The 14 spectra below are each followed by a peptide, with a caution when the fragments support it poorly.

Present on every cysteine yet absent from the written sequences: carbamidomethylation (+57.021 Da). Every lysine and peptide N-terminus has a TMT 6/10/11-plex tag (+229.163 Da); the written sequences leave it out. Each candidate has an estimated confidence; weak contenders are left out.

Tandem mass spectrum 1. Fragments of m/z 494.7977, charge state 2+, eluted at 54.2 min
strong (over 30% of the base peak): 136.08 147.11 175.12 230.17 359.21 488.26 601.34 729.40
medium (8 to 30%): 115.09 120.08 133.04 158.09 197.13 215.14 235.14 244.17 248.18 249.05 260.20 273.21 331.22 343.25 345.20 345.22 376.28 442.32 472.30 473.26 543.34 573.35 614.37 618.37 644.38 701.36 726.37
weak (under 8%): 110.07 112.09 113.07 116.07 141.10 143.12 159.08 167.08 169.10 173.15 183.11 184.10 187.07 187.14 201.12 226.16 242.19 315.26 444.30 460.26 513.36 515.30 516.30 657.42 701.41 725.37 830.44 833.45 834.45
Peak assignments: none
Peptide candidates: unidentified

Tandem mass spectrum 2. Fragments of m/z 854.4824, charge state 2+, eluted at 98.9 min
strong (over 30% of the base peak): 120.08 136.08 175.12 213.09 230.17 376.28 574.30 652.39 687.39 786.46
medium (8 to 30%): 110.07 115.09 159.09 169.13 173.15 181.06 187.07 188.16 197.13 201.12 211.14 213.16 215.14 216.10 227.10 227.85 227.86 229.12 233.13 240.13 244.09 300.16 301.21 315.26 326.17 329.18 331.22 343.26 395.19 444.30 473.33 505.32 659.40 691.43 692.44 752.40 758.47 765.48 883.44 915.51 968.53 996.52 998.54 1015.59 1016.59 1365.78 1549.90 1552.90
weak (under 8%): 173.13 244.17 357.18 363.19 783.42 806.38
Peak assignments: none
Peptide candidates: no confident match

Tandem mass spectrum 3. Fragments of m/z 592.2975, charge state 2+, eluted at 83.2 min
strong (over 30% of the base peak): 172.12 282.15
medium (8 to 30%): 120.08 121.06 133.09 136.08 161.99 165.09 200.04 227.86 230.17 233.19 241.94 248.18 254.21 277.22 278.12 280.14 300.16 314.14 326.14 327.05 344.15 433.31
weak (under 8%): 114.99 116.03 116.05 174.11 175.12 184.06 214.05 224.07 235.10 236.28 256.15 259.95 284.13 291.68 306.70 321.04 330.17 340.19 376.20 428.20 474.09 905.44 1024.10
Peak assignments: none
Peptide candidates: unassigned

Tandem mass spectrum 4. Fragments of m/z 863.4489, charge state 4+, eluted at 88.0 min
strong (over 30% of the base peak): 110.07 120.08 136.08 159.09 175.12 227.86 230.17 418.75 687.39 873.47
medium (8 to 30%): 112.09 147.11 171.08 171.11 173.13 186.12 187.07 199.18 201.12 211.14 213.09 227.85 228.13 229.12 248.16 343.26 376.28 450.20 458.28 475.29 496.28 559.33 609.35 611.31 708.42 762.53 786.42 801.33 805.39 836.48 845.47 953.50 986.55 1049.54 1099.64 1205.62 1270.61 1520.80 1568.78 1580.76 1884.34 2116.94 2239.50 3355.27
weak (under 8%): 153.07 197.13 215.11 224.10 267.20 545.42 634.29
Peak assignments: none
Peptide candidates: no peptide assigned

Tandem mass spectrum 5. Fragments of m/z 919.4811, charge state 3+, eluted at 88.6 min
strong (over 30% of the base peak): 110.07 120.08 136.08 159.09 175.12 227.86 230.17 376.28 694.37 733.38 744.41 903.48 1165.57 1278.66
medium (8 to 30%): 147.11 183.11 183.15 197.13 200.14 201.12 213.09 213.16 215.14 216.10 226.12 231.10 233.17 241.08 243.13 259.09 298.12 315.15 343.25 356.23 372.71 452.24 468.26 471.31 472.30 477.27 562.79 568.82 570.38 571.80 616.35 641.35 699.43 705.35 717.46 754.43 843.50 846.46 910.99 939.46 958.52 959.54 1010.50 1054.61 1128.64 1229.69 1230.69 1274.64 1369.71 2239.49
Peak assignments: y1 +R = 175.12, y9 = 939.46, y10 +A = 1010.50, y13 +LFV = 1369.71, b4 = 616.35, b5 +Q = 744.41, b7 +VD = 958.52, b10 +TTN = 1274.64, internal-ASG = 216.10, Imm-F = 120.08, Imm-Y = 136.08, intact tag = 230.17
Peptide candidates:
- GETVQVDTTNILFVASGAYTGLDR (90%)

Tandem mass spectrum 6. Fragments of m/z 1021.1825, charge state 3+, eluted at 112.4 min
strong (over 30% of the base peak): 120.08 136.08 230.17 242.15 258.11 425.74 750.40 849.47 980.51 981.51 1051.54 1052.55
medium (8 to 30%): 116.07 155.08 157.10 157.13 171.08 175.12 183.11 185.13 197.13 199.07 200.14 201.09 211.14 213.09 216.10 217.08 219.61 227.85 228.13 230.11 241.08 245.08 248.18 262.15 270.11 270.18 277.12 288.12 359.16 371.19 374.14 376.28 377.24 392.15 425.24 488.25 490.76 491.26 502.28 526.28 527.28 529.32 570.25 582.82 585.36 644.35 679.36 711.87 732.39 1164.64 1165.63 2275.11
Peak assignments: none
Peptide candidates: unknown

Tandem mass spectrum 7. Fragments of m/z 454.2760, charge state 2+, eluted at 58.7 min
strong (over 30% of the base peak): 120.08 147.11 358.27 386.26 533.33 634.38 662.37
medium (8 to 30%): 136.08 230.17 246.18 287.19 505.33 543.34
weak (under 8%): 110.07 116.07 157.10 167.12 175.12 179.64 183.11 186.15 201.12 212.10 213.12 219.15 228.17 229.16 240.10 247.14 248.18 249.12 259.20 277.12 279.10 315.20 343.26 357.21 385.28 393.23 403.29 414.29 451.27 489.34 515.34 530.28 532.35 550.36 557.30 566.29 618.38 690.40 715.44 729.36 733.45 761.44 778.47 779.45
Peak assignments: none
Peptide candidates: none found

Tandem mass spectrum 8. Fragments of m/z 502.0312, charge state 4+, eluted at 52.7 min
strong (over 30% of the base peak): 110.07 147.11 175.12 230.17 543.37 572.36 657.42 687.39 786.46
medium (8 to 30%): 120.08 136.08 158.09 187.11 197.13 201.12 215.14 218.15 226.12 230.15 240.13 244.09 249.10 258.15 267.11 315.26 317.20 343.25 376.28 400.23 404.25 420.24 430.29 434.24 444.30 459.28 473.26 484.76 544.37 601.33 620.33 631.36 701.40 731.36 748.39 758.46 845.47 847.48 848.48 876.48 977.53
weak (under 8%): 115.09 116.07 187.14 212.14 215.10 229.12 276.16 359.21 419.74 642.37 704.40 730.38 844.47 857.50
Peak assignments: none
Peptide candidates: no peptide assigned

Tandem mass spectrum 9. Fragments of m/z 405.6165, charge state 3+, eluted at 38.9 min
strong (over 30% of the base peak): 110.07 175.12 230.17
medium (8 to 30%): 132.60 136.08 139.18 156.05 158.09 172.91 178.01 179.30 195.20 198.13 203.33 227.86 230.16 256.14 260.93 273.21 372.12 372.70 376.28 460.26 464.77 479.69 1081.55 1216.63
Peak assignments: none
Peptide candidates: unassigned

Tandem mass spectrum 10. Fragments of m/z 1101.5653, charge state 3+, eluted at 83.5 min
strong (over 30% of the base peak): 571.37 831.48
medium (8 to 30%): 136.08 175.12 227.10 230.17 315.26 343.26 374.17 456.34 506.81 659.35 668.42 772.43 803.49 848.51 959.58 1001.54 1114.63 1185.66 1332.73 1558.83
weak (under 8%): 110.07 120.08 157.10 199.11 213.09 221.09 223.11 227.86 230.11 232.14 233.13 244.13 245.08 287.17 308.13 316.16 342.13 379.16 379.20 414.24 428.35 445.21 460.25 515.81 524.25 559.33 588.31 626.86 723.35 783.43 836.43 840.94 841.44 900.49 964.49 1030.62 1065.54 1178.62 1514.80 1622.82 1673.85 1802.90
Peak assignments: none
Peptide candidates: unidentified

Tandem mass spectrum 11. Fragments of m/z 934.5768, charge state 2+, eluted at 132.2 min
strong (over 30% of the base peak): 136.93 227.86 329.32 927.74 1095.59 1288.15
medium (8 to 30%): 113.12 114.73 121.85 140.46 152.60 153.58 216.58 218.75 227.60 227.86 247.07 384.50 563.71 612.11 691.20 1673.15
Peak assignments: none
Peptide candidates: unknown

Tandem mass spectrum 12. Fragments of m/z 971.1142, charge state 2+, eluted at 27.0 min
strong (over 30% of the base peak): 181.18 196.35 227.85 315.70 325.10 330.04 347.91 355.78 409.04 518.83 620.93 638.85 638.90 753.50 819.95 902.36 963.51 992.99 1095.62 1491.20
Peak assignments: none
Peptide candidates: no confident match

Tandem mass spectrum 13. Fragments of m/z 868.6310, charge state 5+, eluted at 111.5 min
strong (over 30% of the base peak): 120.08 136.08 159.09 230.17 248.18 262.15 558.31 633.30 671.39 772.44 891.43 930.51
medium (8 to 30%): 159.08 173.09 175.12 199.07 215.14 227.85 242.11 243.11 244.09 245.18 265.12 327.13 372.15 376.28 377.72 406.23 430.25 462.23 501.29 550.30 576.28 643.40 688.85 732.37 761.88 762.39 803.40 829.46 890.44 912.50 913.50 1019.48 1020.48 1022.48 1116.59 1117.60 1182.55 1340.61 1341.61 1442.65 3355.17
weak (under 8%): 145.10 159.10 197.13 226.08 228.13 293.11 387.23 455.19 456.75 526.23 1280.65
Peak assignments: none
Peptide candidates: no confident match

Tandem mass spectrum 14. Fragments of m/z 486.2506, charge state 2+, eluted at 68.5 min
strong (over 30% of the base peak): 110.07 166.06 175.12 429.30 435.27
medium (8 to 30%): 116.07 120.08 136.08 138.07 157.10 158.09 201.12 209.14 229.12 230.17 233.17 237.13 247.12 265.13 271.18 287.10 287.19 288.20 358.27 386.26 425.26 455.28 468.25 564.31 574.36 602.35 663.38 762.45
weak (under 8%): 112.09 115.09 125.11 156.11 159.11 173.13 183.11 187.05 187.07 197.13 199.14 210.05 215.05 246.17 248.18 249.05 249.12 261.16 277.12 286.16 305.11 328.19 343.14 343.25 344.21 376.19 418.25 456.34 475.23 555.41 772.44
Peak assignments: none
Peptide candidates: unknown

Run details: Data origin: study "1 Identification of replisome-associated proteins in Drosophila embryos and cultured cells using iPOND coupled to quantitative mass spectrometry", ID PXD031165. The sample analysed here came from Drosophila melanogaster. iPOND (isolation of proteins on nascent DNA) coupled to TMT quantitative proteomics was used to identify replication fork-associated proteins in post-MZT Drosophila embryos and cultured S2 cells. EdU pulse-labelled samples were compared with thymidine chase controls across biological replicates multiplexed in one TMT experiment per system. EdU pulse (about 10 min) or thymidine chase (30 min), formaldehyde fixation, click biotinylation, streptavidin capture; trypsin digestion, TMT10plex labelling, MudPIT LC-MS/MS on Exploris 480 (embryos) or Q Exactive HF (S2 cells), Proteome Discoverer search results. Recorded for this sample: extract: iPOND streptavidin pull-down of EdU-labelled nascent chromatin; multiplexed conditions: EdU pulse and thymidine chase replicates. Protease: trypsin. Tandem mass spectra were obtained by HCD.